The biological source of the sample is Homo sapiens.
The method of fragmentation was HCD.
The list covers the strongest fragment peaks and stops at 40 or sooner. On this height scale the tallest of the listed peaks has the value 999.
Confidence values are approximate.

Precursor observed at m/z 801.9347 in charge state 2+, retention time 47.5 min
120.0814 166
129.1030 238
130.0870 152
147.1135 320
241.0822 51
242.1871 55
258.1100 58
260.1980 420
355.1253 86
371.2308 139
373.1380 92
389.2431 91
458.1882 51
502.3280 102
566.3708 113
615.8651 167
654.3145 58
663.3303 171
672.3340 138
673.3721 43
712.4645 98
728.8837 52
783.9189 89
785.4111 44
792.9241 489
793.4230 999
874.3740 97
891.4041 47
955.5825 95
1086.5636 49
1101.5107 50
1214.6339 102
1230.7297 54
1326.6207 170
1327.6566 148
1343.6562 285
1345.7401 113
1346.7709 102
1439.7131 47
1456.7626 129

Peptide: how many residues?
13 residues.

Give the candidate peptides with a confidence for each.
QEDFQSRPILELK
Reliability: very high

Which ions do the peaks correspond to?
precursor-NH3²⁺ (793.4230), precursor-H2O²⁺ (792.9241), y2 (260.1980), y1 (147.1135), b11 (1343.6562), y1-H2O (129.1030), b11-H2O²⁺ (663.3303), b11-NH3 (1326.6207), y10²⁺ (615.8651), imm. F (120.0814), y1-NH3 (130.0870), y3-H2O (371.2308), b11²⁺ (672.3340), b12 (1456.7626), y11 (1345.7401), y4 (502.3280), b10 (1214.6339), y6 (712.4645), b7-NH3 (874.3740), y8 (955.5825), b3 (373.1380), y3 (389.2431), b3-H2O (355.1253), b2 (258.1100), y2-H2O (242.1871), y10 (1230.7297), b12²⁺ (728.8837), b2-NH3 (241.0822), b12-NH3 (1439.7131), b7 (891.4041), y11²⁺ (673.3721)

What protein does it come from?
Engulfment and cell motility protein 1 (ELMO1, Q92556), residues 525 to 537.

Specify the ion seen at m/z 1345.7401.
m/z 1345.7401 is identified as y11, representing the last 11 residues (DFQSRPILELK), charge 1+.

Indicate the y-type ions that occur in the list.
y1, y2, y3, y4, y6, y8, y10 and y11.

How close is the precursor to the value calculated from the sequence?
The m/z calculates to 801.9279, so the error is +8.4 ppm.